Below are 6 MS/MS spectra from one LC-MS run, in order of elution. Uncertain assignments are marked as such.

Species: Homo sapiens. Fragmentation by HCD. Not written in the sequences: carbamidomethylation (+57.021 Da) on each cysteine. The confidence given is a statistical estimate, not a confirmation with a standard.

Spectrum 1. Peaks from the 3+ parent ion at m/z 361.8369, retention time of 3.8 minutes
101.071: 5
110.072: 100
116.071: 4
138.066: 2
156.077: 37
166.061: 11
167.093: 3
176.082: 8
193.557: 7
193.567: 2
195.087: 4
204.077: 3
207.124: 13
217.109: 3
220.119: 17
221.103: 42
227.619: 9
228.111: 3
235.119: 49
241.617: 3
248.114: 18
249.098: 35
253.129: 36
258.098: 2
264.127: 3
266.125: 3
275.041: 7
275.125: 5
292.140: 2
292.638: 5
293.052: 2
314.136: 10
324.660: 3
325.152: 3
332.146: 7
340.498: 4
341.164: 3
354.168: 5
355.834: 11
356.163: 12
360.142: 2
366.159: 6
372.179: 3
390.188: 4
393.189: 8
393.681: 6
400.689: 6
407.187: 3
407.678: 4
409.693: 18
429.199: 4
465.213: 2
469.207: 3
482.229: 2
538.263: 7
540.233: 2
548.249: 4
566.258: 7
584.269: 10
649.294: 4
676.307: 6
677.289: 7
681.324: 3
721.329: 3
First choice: QHPHGHHPH (99%)
Modifications: none | Cleavages seen: 7 of 8 | Species: Homo sapiens
What each peak is:
101.071: 5 = a1
110.072: 100 = imm H
116.071: 4 = none
138.066: 2 = y1-H2O
156.077: 37 = y1
166.061: 11 = none
167.093: 3 = internal-HG-CO
176.082: 8 = none
193.557: 7 = none
193.567: 2 = none
195.087: 4 = internal-HG
204.077: 3 = none
207.124: 13 = none
217.109: 3 = none
220.119: 17 = none
221.103: 42 = none
227.619: 9 = none
228.111: 3 = none
235.119: 49 = y2-H2O
241.617: 3 = b4-H2O²⁺
248.114: 18 = b2-H2O
249.098: 35 = b2-NH3
253.129: 36 = y2
258.098: 2 = none
264.127: 3 = y4²⁺
266.125: 3 = b2
275.041: 7 = none
275.125: 5 = internal-HH
292.140: 2 = internal-PHG
292.638: 5 = y5²⁺
293.052: 2 = none
314.136: 10 = none
324.660: 3 = none
325.152: 3 = none
332.146: 7 = internal-HGH
340.498: 4 = none
341.164: 3 = none
354.168: 5 = none
355.834: 11 = prec-H2O³⁺
356.163: 12 = prec-NH3³⁺
360.142: 2 = none
366.159: 6 = none
372.179: 3 = y3-H2O
390.188: 4 = y3
393.189: 8 = none
393.681: 6 = none
400.689: 6 = none
407.187: 3 = b7-H2O²⁺
407.678: 4 = b7-NH3²⁺
409.693: 18 = y7²⁺
429.199: 4 = internal-HPHG
465.213: 2 = none
469.207: 3 = internal-HGHH
482.229: 2 = b4-H2O
538.263: 7 = none
540.233: 2 = b5-NH3
548.249: 4 = none
566.258: 7 = internal-PHGHH
584.269: 10 = y5
649.294: 4 = none
676.307: 6 = b6-H2O
677.289: 7 = b6-NH3
681.324: 3 = none
721.329: 3 = y6

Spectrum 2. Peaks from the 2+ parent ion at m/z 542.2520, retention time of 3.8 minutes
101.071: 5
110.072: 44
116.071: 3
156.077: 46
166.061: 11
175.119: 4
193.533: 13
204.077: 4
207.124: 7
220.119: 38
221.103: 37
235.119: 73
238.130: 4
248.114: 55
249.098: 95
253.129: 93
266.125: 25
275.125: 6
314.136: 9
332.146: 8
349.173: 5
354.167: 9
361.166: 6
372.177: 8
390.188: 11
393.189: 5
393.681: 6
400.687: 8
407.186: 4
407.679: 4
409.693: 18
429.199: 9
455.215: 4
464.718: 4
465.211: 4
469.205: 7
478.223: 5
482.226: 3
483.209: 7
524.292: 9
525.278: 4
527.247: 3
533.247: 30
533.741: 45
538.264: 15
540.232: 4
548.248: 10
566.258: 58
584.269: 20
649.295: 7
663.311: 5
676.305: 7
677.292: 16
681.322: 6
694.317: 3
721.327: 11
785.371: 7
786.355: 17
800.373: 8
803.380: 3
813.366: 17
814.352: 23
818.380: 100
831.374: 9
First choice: QHPHGHHPH (99%)
Modifications: none | Cleavages seen: 8 of 8 | Species: Homo sapiens
What each peak is:
101.071: 5 = a1
110.072: 44 = imm H
116.071: 3 = none
156.077: 46 = y1
166.061: 11 = none
175.119: 4 = none
193.533: 13 = none
204.077: 4 = none
207.124: 7 = none
220.119: 38 = none
221.103: 37 = none
235.119: 73 = y2-H2O
238.130: 4 = a2
248.114: 55 = b2-H2O
249.098: 95 = b2-NH3
253.129: 93 = y2
266.125: 25 = b2
275.125: 6 = internal-HH
314.136: 9 = none
332.146: 8 = internal-HGH
349.173: 5 = none
354.167: 9 = none
361.166: 6 = y6²⁺
372.177: 8 = y3-H2O
390.188: 11 = y3
393.189: 5 = none
393.681: 6 = none
400.687: 8 = none
407.186: 4 = b7-H2O²⁺
407.679: 4 = b7-NH3²⁺
409.693: 18 = y7²⁺
429.199: 9 = internal-HPHG
455.215: 4 = none
464.718: 4 = b8²⁺
465.211: 4 = none
469.205: 7 = internal-HGHH
478.223: 5 = y8²⁺
482.226: 3 = b4-H2O
483.209: 7 = b4-NH3
524.292: 9 = none
525.278: 4 = none
527.247: 3 = y4
533.247: 30 = prec-H2O²⁺
533.741: 45 = prec-NH3²⁺
538.264: 15 = none
540.232: 4 = b5-NH3
548.248: 10 = none
566.258: 58 = internal-PHGHH
584.269: 20 = y5
649.295: 7 = none
663.311: 5 = internal-PHGHHP
676.305: 7 = b6-H2O
677.292: 16 = b6-NH3
681.322: 6 = none
694.317: 3 = b6
721.327: 11 = y6
785.371: 7 = none
786.355: 17 = none
800.373: 8 = none
803.380: 3 = a7
813.366: 17 = b7-H2O
814.352: 23 = b7-NH3
818.380: 100 = y7
831.374: 9 = b7

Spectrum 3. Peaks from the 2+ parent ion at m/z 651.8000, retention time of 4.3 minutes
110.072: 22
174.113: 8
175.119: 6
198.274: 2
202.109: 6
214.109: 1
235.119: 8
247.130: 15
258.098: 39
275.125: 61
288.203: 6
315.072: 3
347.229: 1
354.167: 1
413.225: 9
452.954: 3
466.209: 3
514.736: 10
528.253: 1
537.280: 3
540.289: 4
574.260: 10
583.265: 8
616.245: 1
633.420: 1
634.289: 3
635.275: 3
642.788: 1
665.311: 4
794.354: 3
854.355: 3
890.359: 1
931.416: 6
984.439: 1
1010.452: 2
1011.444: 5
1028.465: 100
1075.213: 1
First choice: HHPHEHDTHR (90%)
Modifications: none | Cleavages seen: 8 of 9 | Species: Homo sapiens
What each peak is:
110.072: 22 = imm H
174.113: 8 = none
175.119: 6 = y1
198.274: 2 = none
202.109: 6 = none
214.109: 1 = none
235.119: 8 = internal-HP
247.130: 15 = a2
258.098: 39 = none
275.125: 61 = b2
288.203: 6 = none
315.072: 3 = none
347.229: 1 = none
354.167: 1 = b3-H2O
413.225: 9 = y3
452.954: 3 = none
466.209: 3 = y7²⁺
514.736: 10 = y8²⁺
528.253: 1 = y4
537.280: 3 = none
540.289: 4 = none
574.260: 10 = y9-H2O²⁺
583.265: 8 = y9²⁺
616.245: 1 = internal-PHEHD
633.420: 1 = none
634.289: 3 = none
635.275: 3 = none
642.788: 1 = prec-H2O²⁺
665.311: 4 = y5
794.354: 3 = y6
854.355: 3 = none
890.359: 1 = b7
931.416: 6 = y7
984.439: 1 = none
1010.452: 2 = y8-H2O
1011.444: 5 = y8-NH3
1028.465: 100 = y8
1075.213: 1 = none

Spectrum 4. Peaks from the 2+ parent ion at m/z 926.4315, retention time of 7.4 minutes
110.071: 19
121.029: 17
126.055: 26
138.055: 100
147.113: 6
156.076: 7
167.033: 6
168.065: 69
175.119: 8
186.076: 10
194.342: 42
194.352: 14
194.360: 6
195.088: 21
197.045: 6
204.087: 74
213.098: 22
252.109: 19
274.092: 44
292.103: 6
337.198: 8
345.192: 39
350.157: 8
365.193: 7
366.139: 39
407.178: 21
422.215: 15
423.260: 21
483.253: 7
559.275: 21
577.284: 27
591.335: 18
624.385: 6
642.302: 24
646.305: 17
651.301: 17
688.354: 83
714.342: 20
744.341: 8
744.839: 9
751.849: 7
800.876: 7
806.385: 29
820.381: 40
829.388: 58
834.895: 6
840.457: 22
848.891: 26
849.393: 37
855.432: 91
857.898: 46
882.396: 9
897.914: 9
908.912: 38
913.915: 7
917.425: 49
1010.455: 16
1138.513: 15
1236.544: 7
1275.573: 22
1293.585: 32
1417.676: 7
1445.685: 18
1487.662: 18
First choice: GHGLGHGHEQQHGLGHGH (99%)
Modifications: none | Cleavages seen: 14 of 17 | Species: Homo sapiens
What each peak is:
110.071: 19 = imm H
121.029: 17 = none
126.055: 26 = none
138.055: 100 = none
147.113: 6 = none
156.076: 7 = y1
167.033: 6 = none
168.065: 69 = none
175.119: 8 = none
186.076: 10 = none
194.342: 42 = none
194.352: 14 = none
194.360: 6 = none
195.088: 21 = b2
197.045: 6 = none
204.087: 74 = none
213.098: 22 = y2
252.109: 19 = b3
274.092: 44 = none
292.103: 6 = none
337.198: 8 = a4
345.192: 39 = none
350.157: 8 = y3
365.193: 7 = b4
366.139: 39 = none
407.178: 21 = y4
422.215: 15 = b5
423.260: 21 = none
483.253: 7 = none
559.275: 21 = b6
577.284: 27 = y6
591.335: 18 = none
624.385: 6 = none
642.302: 24 = none
646.305: 17 = none
651.301: 17 = none
688.354: 83 = none
714.342: 20 = y7
744.341: 8 = y14²⁺
744.839: 9 = y14²⁺ 13C
751.849: 7 = b15²⁺
800.876: 7 = y15²⁺
806.385: 29 = none
820.381: 40 = b16²⁺
829.388: 58 = y16²⁺
834.895: 6 = none
840.457: 22 = none
848.891: 26 = b17²⁺
849.393: 37 = b17²⁺ 13C
855.432: 91 = none
857.898: 46 = none
882.396: 9 = b9
897.914: 9 = y17²⁺
908.912: 38 = none
913.915: 7 = none
917.425: 49 = prec-H2O²⁺
1010.455: 16 = b10
1138.513: 15 = b11
1236.544: 7 = none
1275.573: 22 = b12
1293.585: 32 = y12
1417.676: 7 = a14
1445.685: 18 = b14
1487.662: 18 = y14

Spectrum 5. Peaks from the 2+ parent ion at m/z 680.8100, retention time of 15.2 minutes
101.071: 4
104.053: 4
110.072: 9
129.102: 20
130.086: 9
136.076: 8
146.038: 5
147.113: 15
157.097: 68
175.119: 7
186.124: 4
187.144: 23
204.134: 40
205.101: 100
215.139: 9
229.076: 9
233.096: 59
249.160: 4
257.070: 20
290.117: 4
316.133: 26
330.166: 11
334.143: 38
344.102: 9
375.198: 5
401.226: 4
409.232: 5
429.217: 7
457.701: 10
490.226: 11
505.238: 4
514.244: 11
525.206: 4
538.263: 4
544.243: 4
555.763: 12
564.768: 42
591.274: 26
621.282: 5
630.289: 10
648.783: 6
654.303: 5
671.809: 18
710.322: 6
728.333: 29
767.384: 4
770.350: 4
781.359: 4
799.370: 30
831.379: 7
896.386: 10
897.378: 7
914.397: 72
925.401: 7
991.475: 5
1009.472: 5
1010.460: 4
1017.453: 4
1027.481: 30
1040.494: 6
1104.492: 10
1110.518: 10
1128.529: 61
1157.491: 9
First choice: TMTIDAHTNGN[Deamidated]GK (55%); or TMTIDAHTN[Deamidated]GNGK (45%)
These differ only in where the modification sits.
Species: Homo sapiens
What each peak is for the first candidate:
101.071: 4 = none
104.053: 4 = imm M
110.072: 9 = imm H
129.102: 20 = y1-H2O
130.086: 9 = y1-NH3
136.076: 8 = none
146.038: 5 = none
147.113: 15 = y1
157.097: 68 = none
175.119: 7 = none
186.124: 4 = y2-H2O
187.144: 23 = internal-TI-CO
204.134: 40 = y2
205.101: 100 = a2
215.139: 9 = internal-TI
229.076: 9 = none
233.096: 59 = b2
249.160: 4 = none
257.070: 20 = none
290.117: 4 = none
316.133: 26 = b3-H2O
330.166: 11 = internal-TID
334.143: 38 = b3
344.102: 9 = none
375.198: 5 = none
401.226: 4 = none
409.232: 5 = none
429.217: 7 = b4-H2O
457.701: 10 = y9²⁺
490.226: 11 = y5
505.238: 4 = y10-H2O²⁺
514.244: 11 = y10²⁺
525.206: 4 = none
538.263: 4 = none
544.243: 4 = b5-H2O
555.763: 12 = y11-H2O²⁺
564.768: 42 = y11²⁺
591.274: 26 = y6
621.282: 5 = y12-H2O²⁺
630.289: 10 = y12²⁺
648.783: 6 = none
654.303: 5 = none
671.809: 18 = prec-H2O²⁺
710.322: 6 = y7-H2O
728.333: 29 = y7
767.384: 4 = none
770.350: 4 = b7
781.359: 4 = y8-H2O
799.370: 30 = y8
831.379: 7 = none
896.386: 10 = y9-H2O
897.378: 7 = y9-NH3
914.397: 72 = y9
925.401: 7 = none
991.475: 5 = none
1009.472: 5 = y10-H2O
1010.460: 4 = y10-NH3
1017.453: 4 = none
1027.481: 30 = y10
1040.494: 6 = none
1104.492: 10 = none
1110.518: 10 = y11-H2O
1128.529: 61 = y11
1157.491: 9 = b11

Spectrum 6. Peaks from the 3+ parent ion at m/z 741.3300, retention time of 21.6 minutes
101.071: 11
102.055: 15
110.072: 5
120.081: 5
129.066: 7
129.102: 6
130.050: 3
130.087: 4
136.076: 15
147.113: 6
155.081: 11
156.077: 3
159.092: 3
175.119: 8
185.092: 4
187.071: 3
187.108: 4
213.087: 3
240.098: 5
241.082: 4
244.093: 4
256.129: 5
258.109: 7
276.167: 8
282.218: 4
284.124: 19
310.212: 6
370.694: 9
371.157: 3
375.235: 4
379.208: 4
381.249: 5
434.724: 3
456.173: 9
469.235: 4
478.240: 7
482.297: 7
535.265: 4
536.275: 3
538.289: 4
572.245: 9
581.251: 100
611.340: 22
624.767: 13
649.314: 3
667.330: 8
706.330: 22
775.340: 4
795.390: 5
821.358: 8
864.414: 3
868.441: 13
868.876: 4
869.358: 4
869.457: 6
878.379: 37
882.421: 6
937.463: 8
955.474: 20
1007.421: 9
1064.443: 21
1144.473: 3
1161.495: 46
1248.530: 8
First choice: [Acetyl]-M[Oxidation]LLATEEQSPGEGDGNCVTR (99%)
Modifications: acetylation on the N-terminus and oxidation on M1 | Cleavages seen: 12 of 19 | Species: Homo sapiens
What each peak is:
101.071: 11 = imm Q
102.055: 15 = imm E
110.072: 5 = none
120.081: 5 = none
129.066: 7 = none
129.102: 6 = none
130.050: 3 = none
130.087: 4 = none
136.076: 15 = none
147.113: 6 = none
155.081: 11 = internal-PG
156.077: 3 = none
159.092: 3 = none
175.119: 8 = y1
185.092: 4 = internal-SP
187.071: 3 = internal-GE
187.108: 4 = none
213.087: 3 = none
240.098: 5 = internal-EQ-H2O
241.082: 4 = none
244.093: 4 = internal-GEG
256.129: 5 = none
258.109: 7 = internal-EQ
276.167: 8 = y2
282.218: 4 = none
284.124: 19 = internal-PGE
310.212: 6 = none
370.694: 9 = none
371.157: 3 = internal-SPGE
375.235: 4 = y3
379.208: 4 = none
381.249: 5 = none
434.724: 3 = none
456.173: 9 = internal-PGEGD
469.235: 4 = none
478.240: 7 = none
482.297: 7 = none
535.265: 4 = y4
536.275: 3 = none
538.289: 4 = none
572.245: 9 = y11-H2O²⁺
581.251: 100 = y11²⁺
611.340: 22 = none
624.767: 13 = y12²⁺
649.314: 3 = y5
667.330: 8 = none
706.330: 22 = y6
775.340: 4 = none
795.390: 5 = none
821.358: 8 = y7
864.414: 3 = none
868.441: 13 = none
868.876: 4 = none
869.358: 4 = none
869.457: 6 = none
878.379: 37 = y8
882.421: 6 = none
937.463: 8 = none
955.474: 20 = none
1007.421: 9 = y9
1064.443: 21 = y10
1144.473: 3 = y11-NH3
1161.495: 46 = y11
1248.530: 8 = y12